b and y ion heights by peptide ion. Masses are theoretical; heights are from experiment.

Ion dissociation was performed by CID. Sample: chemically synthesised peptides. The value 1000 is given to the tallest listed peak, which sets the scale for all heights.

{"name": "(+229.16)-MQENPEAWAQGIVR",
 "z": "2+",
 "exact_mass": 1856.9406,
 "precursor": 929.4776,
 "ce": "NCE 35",
 "peak_list": [[274.1874, 10, "y2"], [361.2107, 170, "b1"], [444.2929, 70, "y4"], [489.2693, 290, "b2"], [572.3515, 80, "y5"], [618.3119, 480, "b3"], [643.3886, 230, "y6"], [732.3548, 800, "b4"], [829.4075, 320, "b5"], [900.5050, 600, "y8"], [958.4501, 390, "b6"], [1029.4873, 440, "b7"], [1126.6003, 1000, "y10"], [1215.5665, 220, "b8"], [1240.6433, 490, "y11"], [1286.6036, 140, "b9"], [1369.6859, 200, "y12"], [1414.6622, 110, "b10"], [1471.6837, 70, "b11"], [1497.7445, 190, "y13"], [1584.7678, 70, "b12"], [1683.8362, 140, "b13"]]}

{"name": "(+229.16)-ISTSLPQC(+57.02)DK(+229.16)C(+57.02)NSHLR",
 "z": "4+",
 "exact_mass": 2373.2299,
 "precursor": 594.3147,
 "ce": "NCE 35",
 "peak_list": [[381.8800, 20, "y7^3"], [430.2863, 20, "b2"], [473.5659, 20, "y9^3"], [512.2939, 10, "y4"], [531.3340, 20, "b3"], [548.6030, 1000, "y11^3"], [572.3163, 90, "y7^2"], [586.2977, 30, "y12^3"], [618.3660, 130, "b4"], [626.3369, 10, "y5"], [629.8298, 30, "y8^2"], [696.3520, 20, "b14^3"], [709.8452, 120, "y9^2"], [731.4501, 280, "b5"], [734.0467, 30, "b15^3"], [773.8745, 40, "y10^2"], [786.3676, 10, "y6"], [822.4008, 240, "y11^2"]]}

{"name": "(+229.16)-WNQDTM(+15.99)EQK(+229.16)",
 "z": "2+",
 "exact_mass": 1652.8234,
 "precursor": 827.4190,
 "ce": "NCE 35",
 "peak_list": [[376.2757, 150, "y1"], [416.2495, 130, "b1"], [504.3343, 330, "y2"], [530.2924, 100, "b2"], [633.3769, 80, "y3"], [658.3510, 110, "b3"], [773.3780, 1000, "b4"], [780.4123, 50, "y4"], [874.4257, 70, "b5"], [881.4600, 490, "y5"], [996.4869, 80, "y6"], [1021.4611, 40, "b6"], [1124.5455, 60, "y7"], [1150.5037, 150, "b7"], [1238.5884, 140, "y8"], [1278.5623, 90, "b8"]]}

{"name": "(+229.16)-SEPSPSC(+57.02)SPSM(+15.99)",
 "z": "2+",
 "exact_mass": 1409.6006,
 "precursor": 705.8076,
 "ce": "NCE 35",
 "peak_list": [[253.0853, 86, "y2"], [317.2022, 34, "b1"], [350.1380, 724, "y3"], [437.1701, 604, "y4"], [446.2448, 362, "b2"], [543.2976, 17, "b3"], [597.2007, 172, "y5"], [630.3297, 896, "b4"], [684.2327, 121, "y6"], [781.2855, 689, "y7"], [814.4144, 276, "b6"], [868.3175, 52, "y8"], [965.3703, 276, "y9"], [974.4451, 707, "b7"], [1061.4771, 1000, "b8"], [1094.4128, 17, "y10"], [1245.5619, 69, "b10"]]}

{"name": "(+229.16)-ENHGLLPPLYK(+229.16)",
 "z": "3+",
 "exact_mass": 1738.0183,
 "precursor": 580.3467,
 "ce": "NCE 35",
 "peak_list": [[334.1717, 50, "b4^2"], [375.2416, 30, "y4^2"], [376.2757, 40, "y1"], [390.7137, 160, "b5^2"], [423.7680, 1000, "y5^2"], [447.2558, 320, "b6^2"], [480.3100, 40, "y6^2"], [495.7821, 60, "b7^2"], [539.3391, 30, "y2"], [600.8505, 20, "b9^2"], [652.4232, 10, "y3"], [682.3822, 10, "b10^2"], [749.4759, 70, "y4"], [780.4202, 20, "b5"], [846.5287, 150, "y5"], [893.5042, 290, "b6"]]}

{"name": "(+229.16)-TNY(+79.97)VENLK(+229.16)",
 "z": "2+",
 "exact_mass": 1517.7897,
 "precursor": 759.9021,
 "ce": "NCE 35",
 "peak_list": [[331.2179, 170, "b1"], [376.2757, 1000, "y1"], [445.2608, 140, "b2"], [489.3598, 470, "y2"], [594.7968, 30, "y7^2"], [603.4027, 850, "y3"], [688.2905, 260, "b3"], [732.4453, 450, "y4"], [787.3589, 190, "b4"], [831.5137, 370, "y5"], [916.4015, 530, "b5"], [1030.4445, 410, "b6"], [1074.5433, 140, "y6"], [1143.5284, 630, "b7"], [1188.5863, 350, "y7"]]}

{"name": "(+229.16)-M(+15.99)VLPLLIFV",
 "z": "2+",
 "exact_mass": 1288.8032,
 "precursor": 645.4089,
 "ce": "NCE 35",
 "peak_list": [[265.1547, 630, "y2"], [378.2387, 37, "y3"], [589.3581, 74, "b3"], [799.4949, 74, "b5"], [912.5790, 148, "b6"], [913.6121, 37, "y8"], [1025.6631, 1000, "b7"]]}

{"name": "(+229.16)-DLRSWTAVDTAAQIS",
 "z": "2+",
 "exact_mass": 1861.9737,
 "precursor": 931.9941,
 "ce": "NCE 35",
 "peak_list": [[345.1971, 60, "b1"], [458.2812, 30, "b2"], [530.2928, 30, "b7^2"], [579.8271, 20, "b8^2"], [614.3823, 20, "b3"], [637.3406, 260, "b9^2"], [687.8644, 70, "b10^2"], [701.4144, 40, "b4"], [723.3829, 150, "b11^2"], [758.9015, 160, "b12^2"], [759.8992, 90, "y14^2"], [822.9308, 1000, "b13^2"], [875.4469, 310, "y9"], [879.4728, 480, "b14^2"], [887.4937, 50, "b5"], [988.5413, 10, "b6"], [1059.5785, 20, "b7"], [1158.6469, 60, "b8"], [1273.6738, 90, "b9"], [1374.7214, 10, "b10"], [1405.7070, 30, "y13"], [1445.7587, 30, "b11"], [1516.7958, 50, "b12"], [1518.7911, 60, "y14"]]}

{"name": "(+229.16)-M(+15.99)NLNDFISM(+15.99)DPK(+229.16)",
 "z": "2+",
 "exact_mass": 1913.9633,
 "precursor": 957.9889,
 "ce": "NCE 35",
 "peak_list": [[376.2757, 40, "y1"], [377.2056, 10, "b1"], [473.3285, 1000, "y2"], [588.3555, 20, "y3"], [604.3326, 10, "b3"], [718.3755, 10, "b4"], [769.8898, 70, "y11^2"], [822.4229, 50, "y5"], [833.4025, 140, "b5"], [935.5070, 30, "y6"], [980.4709, 20, "b6"], [1082.5753, 110, "y7"], [1093.5549, 60, "b7"], [1180.5870, 10, "b8"], [1197.6023, 10, "y8"], [1311.6453, 20, "y9"], [1327.6224, 10, "b9"], [1424.7292, 20, "y10"], [1442.6493, 570, "b10"], [1538.7722, 10, "y11"]]}

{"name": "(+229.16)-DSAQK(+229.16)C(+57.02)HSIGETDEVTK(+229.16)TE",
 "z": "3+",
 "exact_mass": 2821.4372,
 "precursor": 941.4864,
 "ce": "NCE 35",
 "peak_list": [[345.1971, 556, "b1"], [432.2292, 143, "b2"], [494.7950, 159, "b5^2"], [503.2663, 191, "b3"], [525.7795, 222, "y7^2"], [574.8104, 175, "b6^2"], [576.3033, 175, "y8^2"], [606.3660, 206, "y3"], [631.3249, 206, "b4"], [643.3398, 556, "b7^2"], [669.3353, 79, "y10^2"], [686.8558, 841, "b8^2"], [707.4137, 651, "y4"], [725.8774, 159, "y11^2"], [743.3978, 841, "b9^2"], [769.3934, 175, "y12^2"], [771.9086, 429, "b10^2"], [806.4821, 429, "y5"], [836.4299, 841, "b11^2"], [837.9229, 191, "y13^2"], [886.9537, 1000, "b12^2"], [917.9382, 651, "y14^2"], [944.4672, 191, "b13^2"], [988.5828, 175, "b5"], [1008.9885, 413, "b14^2"], [1050.5516, 460, "y7"], [1058.5227, 365, "b15^2"], [1096.5671, 222, "y15^2"], [1109.0465, 159, "b16^2"], [1148.6134, 79, "b6"], [1151.5994, 667, "y8"], [1160.5964, 127, "y16^2"], [1196.1150, 95, "y17^2"], [1239.6310, 794, "y18^2"], [1280.6420, 175, "y9"], [1285.6724, 79, "b7"], [1287.6755, 206, "b17^2"], [1337.6633, 841, "y10"], [1338.1993, 508, "b18^2"], [1372.7043, 32, "b8"], [1450.7474, 143, "y11"], [1537.7794, 365, "y12"], [1674.8384, 32, "y13"], [1887.9271, 48, "b13"]]}

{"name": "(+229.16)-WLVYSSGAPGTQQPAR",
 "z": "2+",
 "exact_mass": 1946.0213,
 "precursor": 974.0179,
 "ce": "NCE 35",
 "peak_list": [[343.2088, 50, "y3"], [416.2495, 420, "b1"], [463.2462, 10, "y9^2"], [471.2674, 40, "y4"], [529.3336, 590, "b2"], [599.3260, 40, "y5"], [628.4020, 640, "b3"], [700.3737, 30, "y6"], [709.8548, 10, "y14^2"], [757.3951, 40, "y7"], [766.3968, 20, "y15^2"], [791.4653, 360, "b4"], [854.4479, 930, "y8"], [878.4974, 240, "b5"], [925.4850, 150, "y9"], [982.5065, 210, "y10"], [1022.5508, 240, "b7"], [1069.5385, 350, "y11"], [1093.5880, 700, "b8"], [1156.5706, 630, "y12"], [1247.6622, 20, "b10"], [1319.6339, 1000, "y13"], [1348.7098, 40, "b11"], [1418.7023, 490, "y14"], [1476.7684, 30, "b12"], [1531.7864, 330, "y15"], [1604.8270, 80, "b13"], [1772.9169, 50, "b15"]]}

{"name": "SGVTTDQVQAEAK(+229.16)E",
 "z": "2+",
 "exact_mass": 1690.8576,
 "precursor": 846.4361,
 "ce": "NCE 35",
 "peak_list": [[345.1768, 30, "b4"], [446.2245, 30, "b5"], [505.3183, 280, "y2"], [561.2515, 50, "b6"], [566.3140, 10, "y8^2"], [576.3555, 410, "y3"], [674.3513, 30, "y10^2"], [689.3101, 80, "b7"], [705.3980, 370, "y4"], [724.8751, 170, "y11^2"], [772.9095, 1000, "b13^2"], [774.4094, 220, "y12^2"], [776.4351, 470, "y5"], [788.3785, 320, "b8"], [904.4937, 670, "y6"], [916.4371, 120, "b9"], [987.4742, 140, "b10"], [1003.5621, 280, "y7"], [1116.5167, 170, "b11"], [1131.6207, 160, "y8"], [1187.5538, 100, "b12"], [1246.6477, 150, "y9"], [1347.6953, 60, "y10"], [1448.7430, 10, "y11"]]}